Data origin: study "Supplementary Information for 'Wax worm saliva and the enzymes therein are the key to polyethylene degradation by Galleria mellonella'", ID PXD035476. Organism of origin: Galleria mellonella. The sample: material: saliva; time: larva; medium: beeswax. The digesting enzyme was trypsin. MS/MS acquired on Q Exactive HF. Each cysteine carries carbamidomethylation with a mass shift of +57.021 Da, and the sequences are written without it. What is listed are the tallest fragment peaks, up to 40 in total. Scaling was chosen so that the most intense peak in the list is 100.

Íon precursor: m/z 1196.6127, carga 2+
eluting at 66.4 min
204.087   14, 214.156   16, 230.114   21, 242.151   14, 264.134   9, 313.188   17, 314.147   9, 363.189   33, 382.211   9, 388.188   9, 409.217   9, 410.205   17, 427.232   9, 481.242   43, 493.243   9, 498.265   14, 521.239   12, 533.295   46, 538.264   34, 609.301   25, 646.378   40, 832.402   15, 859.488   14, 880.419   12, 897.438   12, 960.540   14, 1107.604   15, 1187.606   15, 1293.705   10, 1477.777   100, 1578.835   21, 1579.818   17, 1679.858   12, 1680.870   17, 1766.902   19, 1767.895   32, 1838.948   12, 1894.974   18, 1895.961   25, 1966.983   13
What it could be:
- QLANAGASTTPSWFTNVLGLSEK, very high, 99%
Formula: C106H166N28O35
Calculated mass: 2391.2070 Da
Explained intensity: 81%
Bonds covered: 15 of 22
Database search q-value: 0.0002
Residues whose order the peaks leave open: Q1-L2, G6-A7, P11-S12, N16-V17, G19-L20, S21-K23
Matched peaks:
204.087   14 <?>, 214.156   16 <a2>, 230.114   21 <?>, 242.151   14 <b2>, 264.134   9 <?>, 313.188   17 <b3>, 314.147   9 <internal-ANAG>, 363.189   33 <y3>, 382.211   9 <?>, 388.188   9 <?>, 409.217   9 <b4-H2O>, 410.205   17 <b4-NH3>, 427.232   9 <b4>, 481.242   43 <b5-NH3>, 493.243   9 <?>, 498.265   14 <b5>, 521.239   12 <?>, 533.295   46 <y5>, 538.264   34 <b6-NH3>, 609.301   25 <b7-NH3>, 646.378   40 <y6>, 832.402   15 <?>, 859.488   14 <y8>, 880.419   12 <?>, 897.438   12 <b10-H2O>, 960.540   14 <y9>, 1107.604   15 <y10>, 1187.606   15 <precursor-H2O²⁺>, 1293.705   10 <y11>, 1477.777   100 <y13>, 1578.835   21 <y14>, 1579.818   17 <?>, 1679.858   12 <y15>, 1680.870   17 <y15 isotope>, 1766.902   19 <y16>, 1767.895   32 <y16 isotope>, 1838.948   12 <?>, 1894.974   18 <y18>, 1895.961   25 <y18 isotope>, 1966.983   13 <?>